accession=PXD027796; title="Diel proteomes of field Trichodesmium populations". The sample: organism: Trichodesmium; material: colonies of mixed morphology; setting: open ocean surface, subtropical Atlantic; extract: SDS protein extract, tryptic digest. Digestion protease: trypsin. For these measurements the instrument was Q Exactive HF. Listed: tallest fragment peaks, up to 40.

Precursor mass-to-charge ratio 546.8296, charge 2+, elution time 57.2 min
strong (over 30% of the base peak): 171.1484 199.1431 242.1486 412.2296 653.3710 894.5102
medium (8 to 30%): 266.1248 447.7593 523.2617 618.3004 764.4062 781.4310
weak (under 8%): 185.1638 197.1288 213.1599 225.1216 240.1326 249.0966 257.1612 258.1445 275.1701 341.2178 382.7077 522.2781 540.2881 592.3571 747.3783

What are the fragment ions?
[(275.17, "y2+"), (412.23, "y3+"), (540.29, "y4+"), (653.37, "y5+"), (781.43, "y6+"), (894.51, "y7+"), (447.76, "y7++"), (199.14, "b2+"), (257.16, "y2-H2O+"), (258.14, "y2-NH3+"), (522.28, "y4-H2O+"), (523.26, "y4-NH3+"), (764.41, "y6-NH3+"), (382.71, "y6-NH3++"), (171.15, "a2+"), (185.16, "int(VL-CO)"), (213.16, "int(VL)"), (242.15, "int(LQ)"), (266.12, "int(QH)"), (341.22, "int(VLQ)")]

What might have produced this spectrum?
#1 VVLQLQHQK | high, 99%